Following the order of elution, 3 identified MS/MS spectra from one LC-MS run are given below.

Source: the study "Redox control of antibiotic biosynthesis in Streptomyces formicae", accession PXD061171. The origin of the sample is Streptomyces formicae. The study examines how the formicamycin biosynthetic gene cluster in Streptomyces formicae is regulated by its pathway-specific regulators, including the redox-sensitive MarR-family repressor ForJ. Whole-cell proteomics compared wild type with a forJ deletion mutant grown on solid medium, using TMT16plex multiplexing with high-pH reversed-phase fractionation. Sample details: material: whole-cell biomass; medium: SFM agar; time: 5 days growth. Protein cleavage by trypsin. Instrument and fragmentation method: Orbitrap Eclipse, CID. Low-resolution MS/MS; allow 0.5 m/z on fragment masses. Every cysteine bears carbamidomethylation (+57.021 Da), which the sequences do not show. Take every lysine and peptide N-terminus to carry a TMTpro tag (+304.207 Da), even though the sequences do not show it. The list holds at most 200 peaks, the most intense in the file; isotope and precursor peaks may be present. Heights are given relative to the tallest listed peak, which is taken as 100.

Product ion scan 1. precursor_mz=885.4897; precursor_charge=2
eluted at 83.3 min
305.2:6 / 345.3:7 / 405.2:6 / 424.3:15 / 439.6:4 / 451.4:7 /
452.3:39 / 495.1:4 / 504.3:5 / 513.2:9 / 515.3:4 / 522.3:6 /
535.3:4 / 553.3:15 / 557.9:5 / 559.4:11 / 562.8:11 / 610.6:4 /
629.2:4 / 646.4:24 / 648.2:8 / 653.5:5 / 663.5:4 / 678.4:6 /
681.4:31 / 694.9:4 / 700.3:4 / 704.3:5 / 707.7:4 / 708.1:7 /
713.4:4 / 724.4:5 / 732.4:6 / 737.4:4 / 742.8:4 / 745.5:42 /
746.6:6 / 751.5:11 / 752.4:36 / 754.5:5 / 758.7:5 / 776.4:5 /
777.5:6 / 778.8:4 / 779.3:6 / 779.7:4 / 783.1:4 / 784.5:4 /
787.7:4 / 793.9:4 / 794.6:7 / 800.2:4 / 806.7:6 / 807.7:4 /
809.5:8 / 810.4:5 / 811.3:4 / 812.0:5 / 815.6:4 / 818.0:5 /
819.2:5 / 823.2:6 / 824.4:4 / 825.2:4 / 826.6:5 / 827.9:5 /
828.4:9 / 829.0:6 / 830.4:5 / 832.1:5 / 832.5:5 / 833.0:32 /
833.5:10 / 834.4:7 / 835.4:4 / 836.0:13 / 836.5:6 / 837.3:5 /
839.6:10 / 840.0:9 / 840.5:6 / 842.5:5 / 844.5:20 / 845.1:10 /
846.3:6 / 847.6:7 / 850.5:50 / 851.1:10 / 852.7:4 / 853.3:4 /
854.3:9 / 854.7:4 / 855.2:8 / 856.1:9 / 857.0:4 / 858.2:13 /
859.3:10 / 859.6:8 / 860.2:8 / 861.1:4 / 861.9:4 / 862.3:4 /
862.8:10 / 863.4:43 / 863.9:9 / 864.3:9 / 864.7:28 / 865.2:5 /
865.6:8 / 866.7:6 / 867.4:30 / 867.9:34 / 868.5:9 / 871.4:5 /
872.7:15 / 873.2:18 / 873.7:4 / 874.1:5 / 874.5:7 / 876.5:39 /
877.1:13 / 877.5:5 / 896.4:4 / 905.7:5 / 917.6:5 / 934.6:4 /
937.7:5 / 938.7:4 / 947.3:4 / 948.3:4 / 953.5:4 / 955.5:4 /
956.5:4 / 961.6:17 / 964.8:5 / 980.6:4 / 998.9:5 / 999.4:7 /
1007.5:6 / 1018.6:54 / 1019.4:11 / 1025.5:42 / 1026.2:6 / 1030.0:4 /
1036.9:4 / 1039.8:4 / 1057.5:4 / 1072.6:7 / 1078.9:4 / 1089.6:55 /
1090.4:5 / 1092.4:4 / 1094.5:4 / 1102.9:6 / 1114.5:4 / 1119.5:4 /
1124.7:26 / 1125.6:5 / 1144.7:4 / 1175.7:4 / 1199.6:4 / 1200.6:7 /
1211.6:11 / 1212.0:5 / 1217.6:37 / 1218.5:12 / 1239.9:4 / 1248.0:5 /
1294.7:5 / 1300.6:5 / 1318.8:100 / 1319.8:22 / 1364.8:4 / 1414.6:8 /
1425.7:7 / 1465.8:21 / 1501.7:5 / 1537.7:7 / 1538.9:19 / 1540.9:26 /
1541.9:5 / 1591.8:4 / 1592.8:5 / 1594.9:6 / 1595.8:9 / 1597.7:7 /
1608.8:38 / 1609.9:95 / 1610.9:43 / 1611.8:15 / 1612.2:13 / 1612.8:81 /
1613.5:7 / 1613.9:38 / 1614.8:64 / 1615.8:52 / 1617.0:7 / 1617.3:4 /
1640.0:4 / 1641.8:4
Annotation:
* 345.3 = y3 +LGR
* 559.4 = y5 +TL
* 646.4 = y6 +S
* 745.5 = y7 +V
* 874.5 = y8 +E
* 961.6 = y9 +S
* 1018.6 = y10 +G
* 1089.6 = y11 +A
* 1217.6 = y12 +Q
* 1318.8 = y13 +T
* 452.3 = b1 +F
* 553.3 = b2 +T
* 681.4 = b3 +Q
* 752.4 = b4 +A
* 809.5 = b5 +G
* 896.4 = b6 +S
* 1025.5 = b7 +E
* 1124.7 = b8 +V
* 1211.6 = b9 +S
* 1425.7 = b11 +TL
* 1538.9 = b12 +L
* 1595.8 = b13 +G
* 1072.6 = y11-NH3
* 1200.6 = y12-NH3
* 535.3 = b2-H2O
* 663.5 = b3-H2O
* 1007.5 = b7-H2O
* 1294.7 = b10-H2O
* 424.3 = a1
* 653.5 = a3
* 724.4 = a4
* 876.5 = precursor-H2O^2
* 746.6 = y7 13C
* 810.4 = b5 13C
* 1019.4 = y10 13C
* 1090.4 = y11 13C
* 1125.6 = b8 13C
* 1218.5 = y12 13C
* 1319.8 = y13 13C
Proposed peptide: FTQAGSEVSTLLGR
Conf.: 0.99
Explained intensity: 33%; Species: Streptomyces formicae

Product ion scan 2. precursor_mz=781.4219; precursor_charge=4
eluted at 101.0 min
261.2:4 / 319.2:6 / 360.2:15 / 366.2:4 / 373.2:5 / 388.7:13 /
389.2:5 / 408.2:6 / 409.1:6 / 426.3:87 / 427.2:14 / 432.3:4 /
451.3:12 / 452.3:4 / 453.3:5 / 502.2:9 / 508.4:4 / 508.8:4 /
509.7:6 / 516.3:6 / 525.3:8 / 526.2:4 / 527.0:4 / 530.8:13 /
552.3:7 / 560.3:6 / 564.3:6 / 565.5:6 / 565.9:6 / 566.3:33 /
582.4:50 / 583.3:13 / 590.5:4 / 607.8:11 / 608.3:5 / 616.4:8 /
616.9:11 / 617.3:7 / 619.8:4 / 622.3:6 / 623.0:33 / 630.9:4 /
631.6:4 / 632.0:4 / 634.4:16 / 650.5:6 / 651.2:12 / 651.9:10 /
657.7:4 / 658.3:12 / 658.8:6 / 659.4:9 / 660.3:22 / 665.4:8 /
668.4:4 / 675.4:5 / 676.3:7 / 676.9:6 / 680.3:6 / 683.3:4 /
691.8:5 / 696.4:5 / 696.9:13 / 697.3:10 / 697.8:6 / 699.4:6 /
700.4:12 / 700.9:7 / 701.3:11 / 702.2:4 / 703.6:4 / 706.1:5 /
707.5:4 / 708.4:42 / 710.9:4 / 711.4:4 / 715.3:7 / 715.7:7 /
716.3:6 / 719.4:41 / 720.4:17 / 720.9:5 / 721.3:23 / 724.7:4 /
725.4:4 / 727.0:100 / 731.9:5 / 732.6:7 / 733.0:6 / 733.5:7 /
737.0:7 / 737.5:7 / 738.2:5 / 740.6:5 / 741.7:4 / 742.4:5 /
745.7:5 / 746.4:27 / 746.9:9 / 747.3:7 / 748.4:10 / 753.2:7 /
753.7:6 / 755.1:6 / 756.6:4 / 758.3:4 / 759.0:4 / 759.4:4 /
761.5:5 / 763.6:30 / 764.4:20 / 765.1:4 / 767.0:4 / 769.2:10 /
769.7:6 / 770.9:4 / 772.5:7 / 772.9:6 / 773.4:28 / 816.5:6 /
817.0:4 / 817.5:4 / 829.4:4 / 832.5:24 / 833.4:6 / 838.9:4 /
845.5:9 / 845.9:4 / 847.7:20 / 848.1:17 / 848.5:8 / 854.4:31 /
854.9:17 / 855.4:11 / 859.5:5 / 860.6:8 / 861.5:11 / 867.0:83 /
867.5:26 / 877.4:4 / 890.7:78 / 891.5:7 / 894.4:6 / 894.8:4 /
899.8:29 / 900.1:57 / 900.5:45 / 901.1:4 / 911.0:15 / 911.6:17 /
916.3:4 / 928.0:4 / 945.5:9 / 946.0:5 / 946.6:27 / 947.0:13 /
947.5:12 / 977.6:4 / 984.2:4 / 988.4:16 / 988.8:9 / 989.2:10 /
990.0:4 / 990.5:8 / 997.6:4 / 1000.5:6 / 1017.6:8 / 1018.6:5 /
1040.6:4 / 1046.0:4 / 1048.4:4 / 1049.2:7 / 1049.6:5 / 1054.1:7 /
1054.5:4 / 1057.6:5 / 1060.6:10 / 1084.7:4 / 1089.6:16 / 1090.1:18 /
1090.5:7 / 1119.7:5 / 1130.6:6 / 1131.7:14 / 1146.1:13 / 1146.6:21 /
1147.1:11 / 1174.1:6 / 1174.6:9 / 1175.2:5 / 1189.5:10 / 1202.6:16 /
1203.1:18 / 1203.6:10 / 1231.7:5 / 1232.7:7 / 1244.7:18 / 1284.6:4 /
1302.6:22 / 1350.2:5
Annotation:
* 426.3 = y4
* 525.3 = y5 +V
* 582.4 = y6 +G
* 719.4 = y7 +H
* 832.5 = y8 +L
* 945.5 = y9 +L
* 1130.6 = y11 +NA
* 566.3 = y11^2
* 616.4 = y12^2 +T
* 651.9 = y13^2 +A
* 708.4 = y14^2 +L
* 388.7 = b4^2
* 1119.7 = b7 +EIT
* 1232.7 = b8 +L
* 696.9 = b9^2 +C
* 854.4 = b12^2 +VSE
* 911.0 = b13^2 +L
* 947.0 = b14^2 +A
* 1089.6 = b17^2 +TNA
* 1146.1 = b18^2 +L
* 1202.6 = b19^2 +L
* 867.0 = b21^3 +HG
* 900.1 = b22^3 +V
* 748.4 = a4
* 845.5 = y24^3 or b12-H2O^2
* 427.2 = y4 13C
* 526.2 = y5 13C
* 583.3 = y6 13C
* 720.4 = y7 13C
* 833.4 = y8 13C
Proposed peptide: ERADEITLCVSELATNALLHGVPPGR
Conf.: 0.99
Explained intensity: 30%; Species: Streptomyces formicae

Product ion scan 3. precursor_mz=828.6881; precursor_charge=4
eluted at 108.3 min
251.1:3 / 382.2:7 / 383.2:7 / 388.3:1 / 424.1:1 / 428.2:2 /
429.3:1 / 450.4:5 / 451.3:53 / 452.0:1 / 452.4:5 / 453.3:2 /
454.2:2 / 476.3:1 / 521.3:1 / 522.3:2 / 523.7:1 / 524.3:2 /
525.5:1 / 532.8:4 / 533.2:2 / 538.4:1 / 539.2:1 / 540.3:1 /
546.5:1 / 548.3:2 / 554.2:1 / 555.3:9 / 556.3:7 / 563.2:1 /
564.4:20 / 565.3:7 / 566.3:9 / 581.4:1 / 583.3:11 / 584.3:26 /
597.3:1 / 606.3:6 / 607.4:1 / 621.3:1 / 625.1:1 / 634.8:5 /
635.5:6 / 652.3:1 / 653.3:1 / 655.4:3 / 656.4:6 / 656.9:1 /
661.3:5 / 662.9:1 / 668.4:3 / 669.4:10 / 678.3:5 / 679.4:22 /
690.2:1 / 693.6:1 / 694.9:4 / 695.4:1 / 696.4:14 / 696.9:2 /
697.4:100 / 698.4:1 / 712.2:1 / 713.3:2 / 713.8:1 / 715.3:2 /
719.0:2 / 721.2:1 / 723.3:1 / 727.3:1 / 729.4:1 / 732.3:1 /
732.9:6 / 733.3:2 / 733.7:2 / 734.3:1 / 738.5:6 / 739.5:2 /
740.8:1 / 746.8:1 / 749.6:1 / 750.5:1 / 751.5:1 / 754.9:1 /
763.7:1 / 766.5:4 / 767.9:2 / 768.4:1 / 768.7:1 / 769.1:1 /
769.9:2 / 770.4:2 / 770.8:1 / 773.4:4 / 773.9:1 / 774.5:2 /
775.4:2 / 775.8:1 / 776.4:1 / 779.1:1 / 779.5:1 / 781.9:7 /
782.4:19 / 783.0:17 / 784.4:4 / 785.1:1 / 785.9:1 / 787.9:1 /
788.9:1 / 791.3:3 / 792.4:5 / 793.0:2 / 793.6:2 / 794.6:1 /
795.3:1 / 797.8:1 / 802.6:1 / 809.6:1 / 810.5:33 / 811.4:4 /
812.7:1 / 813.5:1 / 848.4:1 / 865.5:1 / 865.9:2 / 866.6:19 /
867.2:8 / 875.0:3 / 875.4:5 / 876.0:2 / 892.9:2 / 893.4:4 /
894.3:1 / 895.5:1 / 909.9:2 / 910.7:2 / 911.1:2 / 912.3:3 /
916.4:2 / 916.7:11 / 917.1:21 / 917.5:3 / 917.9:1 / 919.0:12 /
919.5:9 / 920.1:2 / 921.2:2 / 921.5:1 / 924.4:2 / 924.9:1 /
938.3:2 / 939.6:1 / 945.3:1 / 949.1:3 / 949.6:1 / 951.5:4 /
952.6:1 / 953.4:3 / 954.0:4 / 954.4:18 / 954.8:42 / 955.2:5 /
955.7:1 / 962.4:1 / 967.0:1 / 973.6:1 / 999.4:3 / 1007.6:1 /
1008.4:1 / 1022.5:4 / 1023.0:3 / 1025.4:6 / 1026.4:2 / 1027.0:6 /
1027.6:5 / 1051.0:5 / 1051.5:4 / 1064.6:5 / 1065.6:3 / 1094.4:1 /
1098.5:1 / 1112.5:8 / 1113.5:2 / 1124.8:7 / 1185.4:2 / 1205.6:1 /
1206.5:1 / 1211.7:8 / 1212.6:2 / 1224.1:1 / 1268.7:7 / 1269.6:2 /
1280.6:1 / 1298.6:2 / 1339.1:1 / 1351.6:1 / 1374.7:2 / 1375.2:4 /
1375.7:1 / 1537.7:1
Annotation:
* 451.3 = y1 +K
* 564.4 = y2 +I
* 635.5 = y3 +A
* 875.0 = y13^2
* 1022.5 = y16^2 +PVV
* 1051.0 = y17^2 +G
* 1124.8 = y18^2 +F
* 951.5 = b5
* 1064.6 = b6 +I
* 1211.7 = b7 +F
* 1268.7 = b8 +G
* 919.0 = b14^2
* 866.6 = b13-H2O^2 or y13-NH3^2
* 952.6 = b5 13C
* 1065.6 = b6 13C
* 1212.6 = b7 13C
* 1269.6 = b8 13C
Proposed peptide: IFQEEIFGPVVSVSSFNDFDDAIK
Conf.: 0.99
Explained intensity: 18%; Species: Streptomyces formicae